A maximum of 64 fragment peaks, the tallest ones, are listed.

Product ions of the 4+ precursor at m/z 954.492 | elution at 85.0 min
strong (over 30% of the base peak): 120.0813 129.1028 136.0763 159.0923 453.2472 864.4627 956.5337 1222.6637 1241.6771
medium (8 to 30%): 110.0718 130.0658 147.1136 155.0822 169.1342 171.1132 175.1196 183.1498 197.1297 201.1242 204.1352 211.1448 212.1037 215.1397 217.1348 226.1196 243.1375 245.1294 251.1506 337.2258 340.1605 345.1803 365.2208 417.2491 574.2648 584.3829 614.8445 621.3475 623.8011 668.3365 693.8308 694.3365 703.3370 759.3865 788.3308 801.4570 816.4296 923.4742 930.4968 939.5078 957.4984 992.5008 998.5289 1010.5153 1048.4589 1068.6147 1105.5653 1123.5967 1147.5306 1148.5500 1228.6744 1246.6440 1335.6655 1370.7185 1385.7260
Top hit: RPASNM[Oxidation]DPYVVTGLLAETTILWEPTLEAEALAAQK (prob. 90%)
Formula: C170H272N42O55S | Matched intensity: 32% | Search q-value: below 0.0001
Marked peaks: 129.1028 [y(1)-H2O]; 136.0763 [imm. Y]; 147.1136 [y(1)]; 159.0923 [imm. W]; 417.2491 [y(4)]; 574.2648 [b(10)^2+]; 621.3475 [y(12)^2+]; 623.8011 [b(11)^2+]; 693.8308 [b(13)-H2O^2+]; 694.3365 [b(13)-NH3^2+]; 759.3865 [b(14)^2+]; 788.3308 [b(7)]; 801.4570 [y(8)]; 930.4968 [y(9)]; 957.4984 [b(18)-H2O^2+]; 1048.4589 [b(9)]; 1147.5306 [b(10)]; 1241.6771 [y(12)]; 1370.7185 [y(13)]

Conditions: Proteins were proteolysed with trypsin. Fragment ions were generated by HCD.